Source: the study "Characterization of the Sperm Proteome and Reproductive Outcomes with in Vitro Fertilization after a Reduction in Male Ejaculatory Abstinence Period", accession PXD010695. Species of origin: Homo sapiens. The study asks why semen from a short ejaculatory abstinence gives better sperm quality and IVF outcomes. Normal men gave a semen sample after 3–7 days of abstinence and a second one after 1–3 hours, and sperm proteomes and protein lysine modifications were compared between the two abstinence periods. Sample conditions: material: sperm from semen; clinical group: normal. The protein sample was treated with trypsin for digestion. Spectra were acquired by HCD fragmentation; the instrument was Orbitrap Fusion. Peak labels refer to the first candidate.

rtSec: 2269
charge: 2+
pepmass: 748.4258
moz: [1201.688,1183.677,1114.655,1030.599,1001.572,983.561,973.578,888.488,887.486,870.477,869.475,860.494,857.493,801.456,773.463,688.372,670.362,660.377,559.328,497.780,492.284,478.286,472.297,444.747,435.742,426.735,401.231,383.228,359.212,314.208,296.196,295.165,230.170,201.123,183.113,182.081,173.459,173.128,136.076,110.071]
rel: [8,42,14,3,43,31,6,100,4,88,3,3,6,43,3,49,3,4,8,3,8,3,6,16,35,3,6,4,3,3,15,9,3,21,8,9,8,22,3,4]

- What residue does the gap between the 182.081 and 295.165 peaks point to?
  Measured gap 113.084 versus residue mass 113.084: a match to leucine or isoleucine (L/I).

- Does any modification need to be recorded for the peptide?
  Yes, it bears a TMT 6/10/11-plex tag on the N-terminus.

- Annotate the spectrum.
  136.08 = immonium Y; 173.13 = internal LS-CO; 182.08 = y1; 183.11 = internal LS-H2O; 201.12 = internal LS; 230.17 = intact tag; 295.17 = y2; 296.20 = internal LSL-H2O; 314.21 = internal LSL; 359.21 = b1; 472.30 = b2; 559.33 = b3; 660.38 = a4; 670.36 = b4-H2O; 688.37 = b4; 773.46 = a5; 801.46 = b5; 860.49 = a6; 870.48 = b6-H2O; 888.49 = b6; 973.58 = a7; 983.56 = b7-H2O; 1001.57 = b7; 1114.66 = b8; 1183.68 = b9-H2O; 1201.69 = b9

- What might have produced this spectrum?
  [+229.1629]-ELSELSLLSLY
Probability: 99%
Not ruled out: nothing close

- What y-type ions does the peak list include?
  y1 and y2.

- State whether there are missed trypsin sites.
  Missed sites: 0.

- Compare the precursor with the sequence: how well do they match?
  The error is -0.9 ppm, given a calculated m/z of 748.4265.